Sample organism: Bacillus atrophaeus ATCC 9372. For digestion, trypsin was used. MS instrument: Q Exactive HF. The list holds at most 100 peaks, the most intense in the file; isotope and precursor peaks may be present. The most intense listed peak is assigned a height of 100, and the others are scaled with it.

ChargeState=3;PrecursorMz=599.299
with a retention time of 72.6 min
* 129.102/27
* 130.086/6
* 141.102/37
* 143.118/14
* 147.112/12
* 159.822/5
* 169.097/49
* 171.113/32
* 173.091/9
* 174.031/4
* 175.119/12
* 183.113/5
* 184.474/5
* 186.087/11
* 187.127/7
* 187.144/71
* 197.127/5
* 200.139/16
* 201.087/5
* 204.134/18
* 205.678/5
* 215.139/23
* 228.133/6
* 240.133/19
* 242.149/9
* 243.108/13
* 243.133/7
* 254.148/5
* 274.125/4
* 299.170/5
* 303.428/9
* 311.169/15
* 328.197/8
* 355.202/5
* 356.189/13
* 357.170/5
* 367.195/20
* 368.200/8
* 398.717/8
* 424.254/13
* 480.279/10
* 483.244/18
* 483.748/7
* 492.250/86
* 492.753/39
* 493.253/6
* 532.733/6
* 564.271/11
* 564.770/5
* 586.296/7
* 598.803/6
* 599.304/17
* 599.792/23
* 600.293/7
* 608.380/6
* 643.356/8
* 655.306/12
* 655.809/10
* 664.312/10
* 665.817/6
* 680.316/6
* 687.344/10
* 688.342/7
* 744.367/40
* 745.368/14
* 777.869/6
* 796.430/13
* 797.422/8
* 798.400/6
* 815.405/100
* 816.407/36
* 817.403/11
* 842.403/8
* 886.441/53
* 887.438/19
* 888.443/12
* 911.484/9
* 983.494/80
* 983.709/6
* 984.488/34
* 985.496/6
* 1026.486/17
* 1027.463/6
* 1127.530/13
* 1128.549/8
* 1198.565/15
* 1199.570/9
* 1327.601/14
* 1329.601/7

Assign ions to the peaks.
  147.112 y(1)
  204.134 y(2)
  367.195 y(3)
  480.279 y(4)
  608.380 y(5)
  796.430 y(7)
  398.717 y(7)^2
  1026.486 y(9)
  1127.530 y(10)
  564.271 y(10)^2
  1198.565 y(11)
  1327.601 y(12)
  664.312 y(12)^2
  777.869 y(14)^2
  171.113 b(2)
  242.149 b(3)
  356.189 b(4)
  129.102 y(1)-H2O
  130.086 y(1)-NH3
  655.306 y(12)-H2O^2
  143.118 a(2)
  328.197 a(4)
  243.108 internal GAN
  299.170 internal ANI
  368.200 y(3) isotope
  564.770 y(10)^2 isotope
  655.809 y(12)-H2O^2 isotope
  1199.570 y(11) isotope

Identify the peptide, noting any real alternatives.
LGANIEATDDGMKIYGK
Match probability: 0.99
Another precursor seems to contribute: TLPAAGTYTFR (2+, m/z 599.32): y(1) 175.119, b(2) 215.139, y(4) 586.296, y(5) 687.344, y(6) 744.367, y(7) 815.405, y(8) 886.441, y(9) 983.494